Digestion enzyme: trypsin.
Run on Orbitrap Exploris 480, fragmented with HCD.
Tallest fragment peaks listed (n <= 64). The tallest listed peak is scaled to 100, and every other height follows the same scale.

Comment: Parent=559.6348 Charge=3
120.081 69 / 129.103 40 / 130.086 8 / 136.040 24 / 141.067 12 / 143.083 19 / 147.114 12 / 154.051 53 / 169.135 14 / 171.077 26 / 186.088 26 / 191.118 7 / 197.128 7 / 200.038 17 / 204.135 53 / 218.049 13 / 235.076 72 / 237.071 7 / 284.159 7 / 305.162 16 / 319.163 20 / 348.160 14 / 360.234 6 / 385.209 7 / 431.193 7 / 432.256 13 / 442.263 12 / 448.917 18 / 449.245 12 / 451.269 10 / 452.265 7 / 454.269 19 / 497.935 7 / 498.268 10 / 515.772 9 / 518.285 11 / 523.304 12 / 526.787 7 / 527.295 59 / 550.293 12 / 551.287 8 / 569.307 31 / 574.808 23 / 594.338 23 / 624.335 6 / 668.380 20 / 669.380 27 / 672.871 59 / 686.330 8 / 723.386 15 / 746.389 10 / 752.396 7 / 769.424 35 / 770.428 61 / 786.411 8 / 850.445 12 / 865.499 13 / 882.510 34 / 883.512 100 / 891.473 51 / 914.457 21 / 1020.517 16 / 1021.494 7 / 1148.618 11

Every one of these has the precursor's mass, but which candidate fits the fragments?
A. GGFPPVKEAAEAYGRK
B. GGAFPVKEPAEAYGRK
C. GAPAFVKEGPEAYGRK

GGAFPVKEPAEAYGRK, listed as B. Count of matched b and y ions: 5 for A, 13 for B and 5 for C.

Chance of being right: 0.99
Labelled peaks:
120.081: Imm-F
129.103: y_1-H2O
130.086: y_1-NH3
147.114: y_1
186.088: b_3
360.234: y_3
454.269: internal PVKE
523.304: y_4
574.808: y_10^2
594.338: y_5
624.335: y_11^2
672.871: y_12^2
723.386: y_6
786.411: b_8
891.473: y_8
1020.517: y_9
1148.618: y_10
Apparently also in the isolation window: SM(+15.99)LTVHIDGK (2+, m/z 558.79): y_2 204.135, b_2 235.076, y_3 319.163, b_3 348.160, y_5 569.307, y_6 668.380, y_7 769.424, y_8 882.510